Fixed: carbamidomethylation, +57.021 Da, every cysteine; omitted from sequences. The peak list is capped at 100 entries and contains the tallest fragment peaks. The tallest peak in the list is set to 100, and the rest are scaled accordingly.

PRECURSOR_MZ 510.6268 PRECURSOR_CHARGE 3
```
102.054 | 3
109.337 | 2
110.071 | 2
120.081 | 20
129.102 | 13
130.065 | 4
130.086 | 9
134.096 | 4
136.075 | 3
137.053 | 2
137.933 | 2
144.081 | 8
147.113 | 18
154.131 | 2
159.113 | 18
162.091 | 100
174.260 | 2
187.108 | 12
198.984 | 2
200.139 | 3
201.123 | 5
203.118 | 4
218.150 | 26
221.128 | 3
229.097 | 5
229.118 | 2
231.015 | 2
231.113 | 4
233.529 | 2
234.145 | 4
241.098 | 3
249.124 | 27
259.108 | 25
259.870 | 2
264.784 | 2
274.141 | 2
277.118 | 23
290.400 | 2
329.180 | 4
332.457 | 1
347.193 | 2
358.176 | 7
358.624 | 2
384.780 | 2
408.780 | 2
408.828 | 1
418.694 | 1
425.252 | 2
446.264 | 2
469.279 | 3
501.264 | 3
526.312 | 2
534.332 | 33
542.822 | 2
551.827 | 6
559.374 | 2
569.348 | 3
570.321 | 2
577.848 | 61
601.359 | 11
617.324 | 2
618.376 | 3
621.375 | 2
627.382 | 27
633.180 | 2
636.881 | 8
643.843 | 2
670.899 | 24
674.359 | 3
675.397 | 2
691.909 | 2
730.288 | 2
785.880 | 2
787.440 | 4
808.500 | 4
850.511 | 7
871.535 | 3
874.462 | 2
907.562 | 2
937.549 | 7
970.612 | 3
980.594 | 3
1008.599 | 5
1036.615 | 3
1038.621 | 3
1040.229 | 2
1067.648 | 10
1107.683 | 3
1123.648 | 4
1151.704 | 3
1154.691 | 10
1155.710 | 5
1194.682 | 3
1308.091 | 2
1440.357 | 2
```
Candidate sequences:
  (ac)-FSVSPVVRVAVEAK	99%
Modifications: acetylation on the N-terminus; Precursor error: -1.8 ppm; Cleavages seen: 10 of 13; Species: Homo sapiens; Order taken from the database: V7-A10
Peak assignments:
- 147.113: y1
- 218.150: y2
- 347.193: y3
- 446.264: y4
- 871.535: y8
- 970.612: y9
- 1067.648: y10
- 534.332: y10²⁺
- 1154.691: y11
- 577.848: y11²⁺
- 627.382: y12²⁺
- 670.899: y13²⁺
- 277.118: b2
- 129.102: y1-H2O
- 130.086: y1-NH3
- 200.139: y2-H2O
- 201.123: y2-NH3
- 329.180: y3-H2O
- 618.376: y12-H2O²⁺
- 259.108: b2-H2O
- 358.176: b3-H2O
- 162.091: a1
- 249.124: a2
- 159.113: int(SV-CO)
- 187.108: int(SV)
- 229.118: int(VE)
- 274.141: int(SVS)
- 102.054: Imm-E
- 120.081: Imm-F

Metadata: The material is from Homo sapiens. Digested with trypsin. Ion dissociation was performed by HCD.